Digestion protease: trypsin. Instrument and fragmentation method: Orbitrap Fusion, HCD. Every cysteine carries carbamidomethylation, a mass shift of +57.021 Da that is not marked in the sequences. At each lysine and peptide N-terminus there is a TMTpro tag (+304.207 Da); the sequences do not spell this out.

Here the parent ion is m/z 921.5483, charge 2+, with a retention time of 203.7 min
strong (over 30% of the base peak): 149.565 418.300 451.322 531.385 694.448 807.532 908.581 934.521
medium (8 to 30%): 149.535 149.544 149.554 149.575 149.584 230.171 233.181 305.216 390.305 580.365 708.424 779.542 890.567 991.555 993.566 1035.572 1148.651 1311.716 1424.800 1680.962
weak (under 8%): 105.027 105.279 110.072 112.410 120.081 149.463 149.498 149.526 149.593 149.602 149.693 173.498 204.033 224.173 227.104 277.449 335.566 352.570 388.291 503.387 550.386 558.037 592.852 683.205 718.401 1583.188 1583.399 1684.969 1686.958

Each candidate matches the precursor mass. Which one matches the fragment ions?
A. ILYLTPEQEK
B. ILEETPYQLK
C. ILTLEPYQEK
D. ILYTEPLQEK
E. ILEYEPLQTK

A = ILYLTPEQEK. Ion types: b and y; matched: 13 for A, 5 for B, 7 for C, 9 for D and 6 for E.

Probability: 99%
Annotation:
451.322 y(1) +K
580.365 y(2) +E
708.424 y(3) +Q
934.521 y(5) +PE
1035.572 y(6) +T
1148.651 y(7) +L
1311.716 y(8) +Y
1424.800 y(9) +L
418.300 b(1) +I
531.385 b(2) +L
694.448 b(3) +Y
807.532 b(4) +L
908.581 b(5) +T
890.567 b(5)-H2O
390.305 a(1)
503.387 a(2)
779.542 a(4)
227.104 internal PE
305.216 cleaved tag